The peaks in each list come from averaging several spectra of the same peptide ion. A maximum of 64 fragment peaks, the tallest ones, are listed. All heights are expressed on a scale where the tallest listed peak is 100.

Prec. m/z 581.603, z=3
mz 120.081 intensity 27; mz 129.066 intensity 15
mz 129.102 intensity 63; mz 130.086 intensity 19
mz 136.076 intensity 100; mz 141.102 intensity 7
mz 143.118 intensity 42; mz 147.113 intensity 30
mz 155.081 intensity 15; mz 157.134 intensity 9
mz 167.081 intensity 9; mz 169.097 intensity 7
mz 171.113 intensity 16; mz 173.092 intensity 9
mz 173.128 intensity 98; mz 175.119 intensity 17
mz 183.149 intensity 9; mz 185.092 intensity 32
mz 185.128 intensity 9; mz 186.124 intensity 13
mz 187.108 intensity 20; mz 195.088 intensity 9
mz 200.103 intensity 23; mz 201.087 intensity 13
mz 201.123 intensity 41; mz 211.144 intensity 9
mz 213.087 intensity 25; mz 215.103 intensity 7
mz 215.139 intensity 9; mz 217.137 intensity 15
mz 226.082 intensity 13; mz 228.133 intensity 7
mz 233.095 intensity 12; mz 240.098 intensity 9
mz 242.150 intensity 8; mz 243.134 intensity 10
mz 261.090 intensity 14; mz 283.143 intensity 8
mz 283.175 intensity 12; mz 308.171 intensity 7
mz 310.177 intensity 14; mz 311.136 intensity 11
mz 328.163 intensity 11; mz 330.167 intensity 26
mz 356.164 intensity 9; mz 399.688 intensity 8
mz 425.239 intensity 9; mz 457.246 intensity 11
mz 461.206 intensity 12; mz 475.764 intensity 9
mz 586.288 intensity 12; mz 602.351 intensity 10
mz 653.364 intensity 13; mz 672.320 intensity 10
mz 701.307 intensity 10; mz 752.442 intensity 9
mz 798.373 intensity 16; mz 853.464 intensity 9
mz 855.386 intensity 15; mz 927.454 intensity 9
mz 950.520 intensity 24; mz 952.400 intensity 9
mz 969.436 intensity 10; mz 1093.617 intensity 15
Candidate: SLEMIAENGPDEFYK (0.99)
Monoisotopic mass: 1741.7869 Da
Share of listed intensity explained: 63%
Bonds covered: 11 of 14
From protein: Glutathione hydrolase proenzyme (ggt, P18956)
Position in protein: 230-244
Protein's organism: Escherichia coli
Explained peaks:
imm(F): 120.08
y1-H2O: 129.10
y1-NH3: 130.09
imm(Y): 136.08
y1: 147.11
int(GP): 155.08
int(IA-CO): 157.13
int(AE-CO): 173.09
a2: 173.13
int(PD-CO): 185.09
int(IA): 185.13
int(AE): 201.09
b2: 201.12
int(PD): 213.09
int(LE-CO): 215.14
int(EM-CO): 233.10
int(LE): 243.13
int(EM): 261.09
int(FY-CO): 283.14
y2: 310.18
int(FY): 311.14
b3: 330.17
y6++: 399.69
y3: 457.25
b4: 461.21
y4: 586.29
y5: 701.31
y6: 798.37
y7: 855.39
y8-NH3: 952.40
y8: 969.44

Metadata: Species of origin: Escherichia coli. The fragments were produced by HCD.